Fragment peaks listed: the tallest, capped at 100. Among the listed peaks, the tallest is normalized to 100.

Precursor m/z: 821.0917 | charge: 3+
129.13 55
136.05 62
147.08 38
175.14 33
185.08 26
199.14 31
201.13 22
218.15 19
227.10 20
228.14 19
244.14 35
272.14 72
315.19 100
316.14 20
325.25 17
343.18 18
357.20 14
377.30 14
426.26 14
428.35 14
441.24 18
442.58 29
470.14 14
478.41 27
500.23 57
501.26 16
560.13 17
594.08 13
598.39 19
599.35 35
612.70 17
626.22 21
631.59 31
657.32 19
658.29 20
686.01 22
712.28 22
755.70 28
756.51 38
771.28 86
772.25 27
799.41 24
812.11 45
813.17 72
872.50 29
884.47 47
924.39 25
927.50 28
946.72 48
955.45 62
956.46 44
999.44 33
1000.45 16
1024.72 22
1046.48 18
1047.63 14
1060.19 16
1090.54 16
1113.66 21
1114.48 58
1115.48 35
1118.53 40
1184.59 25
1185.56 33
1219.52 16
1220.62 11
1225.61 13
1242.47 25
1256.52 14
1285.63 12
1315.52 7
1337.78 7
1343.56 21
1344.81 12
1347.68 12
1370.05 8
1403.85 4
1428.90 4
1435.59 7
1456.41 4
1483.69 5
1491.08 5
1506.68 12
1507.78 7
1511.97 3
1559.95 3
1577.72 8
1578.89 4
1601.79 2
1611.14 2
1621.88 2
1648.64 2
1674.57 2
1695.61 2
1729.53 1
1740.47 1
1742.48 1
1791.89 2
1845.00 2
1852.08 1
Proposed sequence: DRTTPSIIAYTQDGETLVGQPAK (confidence 0.99)
Molecular formula: C106H173N29O38; Monoisotopic mass: 2460.2496 Da; Intensity explained: 57%; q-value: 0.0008
Labelled peaks:
y1 147.08
y2 218.15
y3 315.19
y5 500.23
y6 599.35
y7 712.28
y7^2 357.20
y10 999.44
y11 1114.48
y12 1242.47
y13 1343.56
y14 1506.68
y15 1577.72
b2 272.14
b6 658.29
b7 771.28
b8 884.47
b9 955.45
b9^2 478.41
b10 1118.53
b11 1219.52
b12 1347.68
b15 1648.64
y1-H2O 129.13
y2-NH3 201.13
y4-NH3 426.26
y9-H2O 924.39
b21-H2O^2 1113.66
a2 244.14
a9 927.50
a10 1090.54
Y immonium 136.05
y5+i 501.26
b7+i 772.25
b9+i 956.46
y10+i 1000.45
y11+i 1115.48
b11+i 1220.62
y14+i 1507.78
y15+i 1578.89

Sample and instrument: Protein cleavage by trypsin. Instrument: Orbitrap Fusion, HCD. MS2 resolution: low (0.5 m/z tolerance).